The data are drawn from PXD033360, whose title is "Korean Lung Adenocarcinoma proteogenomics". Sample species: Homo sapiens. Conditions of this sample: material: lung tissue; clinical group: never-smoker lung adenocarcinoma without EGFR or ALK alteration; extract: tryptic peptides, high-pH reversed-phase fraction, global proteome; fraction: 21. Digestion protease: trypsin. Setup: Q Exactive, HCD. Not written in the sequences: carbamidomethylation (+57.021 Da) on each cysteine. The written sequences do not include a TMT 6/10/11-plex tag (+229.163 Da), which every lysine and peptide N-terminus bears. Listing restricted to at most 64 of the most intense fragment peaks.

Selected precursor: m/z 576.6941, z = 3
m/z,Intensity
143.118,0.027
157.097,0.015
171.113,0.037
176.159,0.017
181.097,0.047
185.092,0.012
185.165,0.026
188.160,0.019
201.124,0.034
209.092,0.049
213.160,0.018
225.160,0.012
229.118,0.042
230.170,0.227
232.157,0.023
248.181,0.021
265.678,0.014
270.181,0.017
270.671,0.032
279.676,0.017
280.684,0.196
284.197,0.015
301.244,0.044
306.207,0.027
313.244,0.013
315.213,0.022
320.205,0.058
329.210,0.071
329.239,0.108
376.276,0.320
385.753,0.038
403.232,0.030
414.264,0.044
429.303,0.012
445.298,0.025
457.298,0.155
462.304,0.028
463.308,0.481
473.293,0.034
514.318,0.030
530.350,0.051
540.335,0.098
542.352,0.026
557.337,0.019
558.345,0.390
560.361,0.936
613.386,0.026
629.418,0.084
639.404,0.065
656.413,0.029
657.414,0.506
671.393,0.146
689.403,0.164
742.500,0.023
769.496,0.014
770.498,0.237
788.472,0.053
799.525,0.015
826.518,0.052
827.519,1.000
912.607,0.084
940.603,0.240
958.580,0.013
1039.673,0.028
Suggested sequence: VQTVLGLVEPSK
Est. probability: 0.99
Modifications: only the fixed ones; Molecular formula: C73[13C]8H140N16[15N]2O22; Calculated mass: 1727.0599 Da; Bond coverage: 11 of 11; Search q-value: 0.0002; Protein match: N-acetyltaurine hydrolase (PTER, Q96BW5); Protein positions: 8-19; Protein's organism: Homo sapiens; Neutral mass: 1727.060 Da; Residues whose order the peaks leave open: none
What each peak is:
143.118: internal-LG-28
157.097: internal-PS-28
171.113: internal-LG
185.092: internal-PS
185.165: internal-VL-28
201.124: internal-TV
213.160: internal-VL
229.118: internal-VE
230.170: tag ion
232.157: y2^2+
270.181: internal-VLG
280.684: y3^2+
284.197: internal-LGL
301.244: a1
329.239: b1
376.276: y1
429.303: a2
445.298: y2-18
457.298: b2
463.308: y2
530.350: a3
540.335: b3-18
542.352: y3-18
558.345: b3
560.361: y3
629.418: a4
639.404: b4-18
657.414: b4
671.393: y4-18
689.403: y4
742.500: a5
770.498: b5
788.472: y5
799.525: a6
827.519: b6
912.607: a7
940.603: b7
958.580: y7
1039.673: b8